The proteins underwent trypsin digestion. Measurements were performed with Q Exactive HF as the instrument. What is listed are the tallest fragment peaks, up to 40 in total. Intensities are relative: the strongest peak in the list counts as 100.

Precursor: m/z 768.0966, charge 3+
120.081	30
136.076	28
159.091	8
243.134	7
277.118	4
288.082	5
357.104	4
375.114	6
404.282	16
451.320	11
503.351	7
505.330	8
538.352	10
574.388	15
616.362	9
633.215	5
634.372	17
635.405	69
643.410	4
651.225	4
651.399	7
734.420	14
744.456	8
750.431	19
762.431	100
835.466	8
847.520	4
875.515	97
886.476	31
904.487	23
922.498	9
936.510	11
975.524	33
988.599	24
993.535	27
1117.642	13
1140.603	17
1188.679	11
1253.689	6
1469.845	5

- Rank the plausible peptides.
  {"(tmtpro)-VVAC(cam)TSAFLLWDPSK(tmtpro)": 0.99}

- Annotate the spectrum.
  635.405 [y3]; 975.524 [b7-H2O]; 120.081 [immonium F]; 993.535 [b7]; 904.487 [b6-H2O]; 750.431 [y4]; 1140.603 [b8]; 404.282 [b1]; 574.388 [b3]; 734.420 [b4]; 451.320 [y1]; 936.510 [y5]; 538.352 [y2]; 922.498 [b6]; 835.466 [b5]; 159.091 [immonium W]; 503.351 [b2]; 1253.689 [b9]

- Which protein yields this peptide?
  Flavin reductase (NADPH) (Blvrb, A0A8I5ZUN1), residues 106 to 120.

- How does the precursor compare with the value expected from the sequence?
  With a calculated m/z of 768.0969, the error comes to -0.4 ppm.

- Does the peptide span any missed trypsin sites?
  The peptide contains none.

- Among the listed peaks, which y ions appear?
  y1, y2, y3, y4 and y5.